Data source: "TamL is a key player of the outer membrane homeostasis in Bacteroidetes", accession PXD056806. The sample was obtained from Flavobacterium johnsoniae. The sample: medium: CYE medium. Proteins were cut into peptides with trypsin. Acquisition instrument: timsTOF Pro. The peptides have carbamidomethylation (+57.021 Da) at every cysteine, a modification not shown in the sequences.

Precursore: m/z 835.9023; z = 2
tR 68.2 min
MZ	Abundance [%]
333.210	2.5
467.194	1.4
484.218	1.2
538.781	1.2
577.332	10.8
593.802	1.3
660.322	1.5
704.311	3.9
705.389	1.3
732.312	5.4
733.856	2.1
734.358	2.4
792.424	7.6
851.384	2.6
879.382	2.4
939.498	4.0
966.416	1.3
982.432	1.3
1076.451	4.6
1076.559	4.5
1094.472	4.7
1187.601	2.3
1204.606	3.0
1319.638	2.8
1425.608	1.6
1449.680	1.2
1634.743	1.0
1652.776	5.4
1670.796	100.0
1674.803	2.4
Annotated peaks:
1670.796,precursor
577.332,y5
792.424,y7
732.312,b6
1094.472,b9
1076.451,b9-H2O
1076.559,y9
939.498,y8
704.311,b12-H2O++
1204.606,y10
1319.638,y11
851.384,a7
333.210,y3
734.358,y12++ 13C
879.382,b7
1187.601,y10-NH3
733.856,y12++
1425.608,b12
660.322,y11++
467.194,b4
705.389,y6
593.802,y10-H2O++
966.416,b8
1449.680,y12-NH3
538.781,y9++
Matches:
  GFFDQHFSQPFSVK, 99%
Modified residues: none; Theoretical neutral mass: 1669.7889 Da; Share of listed intensity explained: 94%; Cleavages seen: 10 of 13; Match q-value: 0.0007; Precursor neutral mass: 1669.790 Da; Specificity: one end was not made by the enzyme